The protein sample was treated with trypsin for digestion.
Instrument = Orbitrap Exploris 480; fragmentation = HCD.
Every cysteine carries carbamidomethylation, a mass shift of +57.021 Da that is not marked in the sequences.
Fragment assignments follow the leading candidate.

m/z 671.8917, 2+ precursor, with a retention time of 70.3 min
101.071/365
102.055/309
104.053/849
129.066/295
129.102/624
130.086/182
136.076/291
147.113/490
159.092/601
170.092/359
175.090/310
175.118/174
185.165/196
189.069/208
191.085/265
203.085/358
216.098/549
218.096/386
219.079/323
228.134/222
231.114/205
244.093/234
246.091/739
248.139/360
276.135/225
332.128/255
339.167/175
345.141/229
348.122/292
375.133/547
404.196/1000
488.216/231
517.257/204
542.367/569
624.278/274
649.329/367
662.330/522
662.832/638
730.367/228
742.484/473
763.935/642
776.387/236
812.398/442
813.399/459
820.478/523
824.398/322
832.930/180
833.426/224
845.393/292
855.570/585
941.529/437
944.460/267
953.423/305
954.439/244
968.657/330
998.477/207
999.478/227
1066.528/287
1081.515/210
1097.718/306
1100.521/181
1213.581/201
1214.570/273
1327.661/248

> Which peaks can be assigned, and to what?
147.113: y1; 542.367: y5; 742.484: y7; 855.570: y8; 968.657: y9; 246.091: b2; 375.133: b3; 488.216: b4; 129.102: y1-H2O; 130.086: y1-NH3; 218.096: a2; 102.055: imm. E; 104.053: imm. M

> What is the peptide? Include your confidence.
1. NMEIISIPLKGK | almost certain, 99%
Probably co-isolated: M[+15.9949]AELGTQLAHVDGGVPNMR (3+, m/z 671.33): 175.118: y1; 219.079: b2; 348.122: b3; 517.257: y4; 730.367: y7; 845.393: y8; 944.460: y9; 1081.515: y10